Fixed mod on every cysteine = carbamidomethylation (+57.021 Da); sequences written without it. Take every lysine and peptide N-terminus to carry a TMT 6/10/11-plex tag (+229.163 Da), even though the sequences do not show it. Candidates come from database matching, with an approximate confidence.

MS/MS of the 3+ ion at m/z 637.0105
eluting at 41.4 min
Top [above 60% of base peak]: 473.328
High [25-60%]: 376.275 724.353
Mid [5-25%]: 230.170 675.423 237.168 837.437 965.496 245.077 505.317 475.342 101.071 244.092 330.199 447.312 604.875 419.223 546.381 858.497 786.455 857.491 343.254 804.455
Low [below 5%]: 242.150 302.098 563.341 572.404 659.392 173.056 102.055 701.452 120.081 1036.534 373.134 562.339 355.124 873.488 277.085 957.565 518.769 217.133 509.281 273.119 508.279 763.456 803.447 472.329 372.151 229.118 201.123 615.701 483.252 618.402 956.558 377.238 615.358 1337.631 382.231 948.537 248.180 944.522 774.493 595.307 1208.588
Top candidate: FMSEIQAGDEVPK (0.99)
Molecular formula: C79[13C]8H139N17[15N]2O26S; Intensity explained: 65%; Measured neutral mass: 1908.010 Da; Order not fixed by the main ion series: G8-D9
Matched peaks: {"473.328": "y2", "376.275": "y1", "724.353": "b4", "230.170": "whole tag", "237.168": "y2^2", "837.437": "b5", "965.496": "b6", "245.077": "int DE", "101.071": "imm Q", "244.092": "int AGD", "242.150": "int IQ", "302.098": "int GDE", "173.056": "int GD", "102.055": "imm E", "120.081": "imm F", "1036.534": "b7", "373.134": "int AGDE", "873.488": "y6", "508.279": "b2", "372.151": "int QAGD", "229.118": "int EV", "201.123": "int EV-CO", "377.238": "b1", "1337.631": "b10", "944.522": "y7", "595.307": "b3", "1208.588": "b9"}
Another precursor seems to contribute: LVAASDAVM[Oxidation]EGLEK/3 at m/z 636.36, with y2 505.317, y3 618.402, y4 675.423, b6 786.455, b7 857.491, b8 956.558

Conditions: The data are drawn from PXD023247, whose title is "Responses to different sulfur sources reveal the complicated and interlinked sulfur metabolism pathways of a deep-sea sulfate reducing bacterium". Sample source (organism): Oceanidesulfovibrio marinus. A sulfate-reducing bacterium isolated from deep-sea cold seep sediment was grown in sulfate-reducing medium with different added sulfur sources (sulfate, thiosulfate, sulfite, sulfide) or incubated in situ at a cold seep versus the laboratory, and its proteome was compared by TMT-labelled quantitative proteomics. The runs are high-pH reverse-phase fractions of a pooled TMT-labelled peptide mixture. Sample details: run type: fraction series; strain: CS1; material: cells. The peptides result from digestion with trypsin. Data were collected with HCD fragmentation on Q Exactive Plus.